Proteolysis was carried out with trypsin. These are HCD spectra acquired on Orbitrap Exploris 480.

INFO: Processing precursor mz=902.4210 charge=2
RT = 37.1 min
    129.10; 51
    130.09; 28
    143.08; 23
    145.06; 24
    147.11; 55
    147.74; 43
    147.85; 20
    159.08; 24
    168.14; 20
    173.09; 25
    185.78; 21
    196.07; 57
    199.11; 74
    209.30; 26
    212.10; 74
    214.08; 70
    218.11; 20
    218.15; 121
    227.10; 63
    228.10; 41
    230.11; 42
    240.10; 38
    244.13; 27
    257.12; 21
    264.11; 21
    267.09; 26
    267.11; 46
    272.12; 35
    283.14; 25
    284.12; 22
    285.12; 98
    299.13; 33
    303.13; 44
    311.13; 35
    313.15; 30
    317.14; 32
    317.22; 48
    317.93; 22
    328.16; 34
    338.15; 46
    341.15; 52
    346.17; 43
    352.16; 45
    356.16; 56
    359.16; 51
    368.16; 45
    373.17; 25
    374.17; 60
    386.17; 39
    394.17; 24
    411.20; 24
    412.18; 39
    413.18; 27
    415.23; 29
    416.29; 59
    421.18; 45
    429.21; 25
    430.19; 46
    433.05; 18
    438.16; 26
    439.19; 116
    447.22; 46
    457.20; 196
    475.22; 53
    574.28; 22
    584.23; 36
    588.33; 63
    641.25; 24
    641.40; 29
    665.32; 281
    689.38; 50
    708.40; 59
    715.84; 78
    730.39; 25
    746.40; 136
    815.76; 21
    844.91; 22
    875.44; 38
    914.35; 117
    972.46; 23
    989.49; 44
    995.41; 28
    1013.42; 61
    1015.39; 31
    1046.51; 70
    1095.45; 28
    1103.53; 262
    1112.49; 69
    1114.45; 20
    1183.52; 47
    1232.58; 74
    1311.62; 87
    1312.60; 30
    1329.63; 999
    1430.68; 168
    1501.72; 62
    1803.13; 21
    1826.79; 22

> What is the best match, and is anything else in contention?
GSSAATPEGGNEGTGDVVAK
ID confidence: 0.99

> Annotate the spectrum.
147.11 = y1, 218.15 = y2, 317.22 = y3, 416.29 = y4, 588.33 = y6, 689.38 = y7, 746.40 = y8, 875.44 = y9, 989.49 = y10, 1046.51 = y11, 1103.53 = y12, 1232.58 = y13, 1329.63 = y14, 665.32 = y14^2, 1430.68 = y15, 715.84 = y15^2, 1501.72 = y16, 145.06 = b2, 303.13 = b4, 374.17 = b5, 475.22 = b6, 129.10 = y1-18, 130.09 = y1-17, 972.46 = y10-17, 1311.62 = y14-18, 1312.60 = y14-17, 214.08 = b3-18, 285.12 = b4-18, 356.16 = b5-18, 457.20 = b6-18, 346.17 = a5, 447.22 = a6, 143.08 = int AA, 159.08 = int SA, 173.09 = int AT, 199.11 = int TP, 212.10 = int SAA-18, 227.10 = int PE, 230.11 = int SAA, 244.13 = int AAT, 272.12 = int GDV, 284.12 = int PEG, 317.14 = int SSAA, 341.15 = int PEGG, 373.17 = int TGDV, 584.23 = int PEGGNE

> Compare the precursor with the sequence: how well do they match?
With a calculated m/z of 902.4214, the error comes to -0.4 ppm.

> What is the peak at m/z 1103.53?
At m/z 1103.53 the ion is y12, which denotes the last 12 residues (GGNEGTGDVVAK), charge 1+.

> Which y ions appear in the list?
y1, y2, y3, y4, y6, y7, y8, y9, y10, y11, y12, y13, y14, y15 and y16.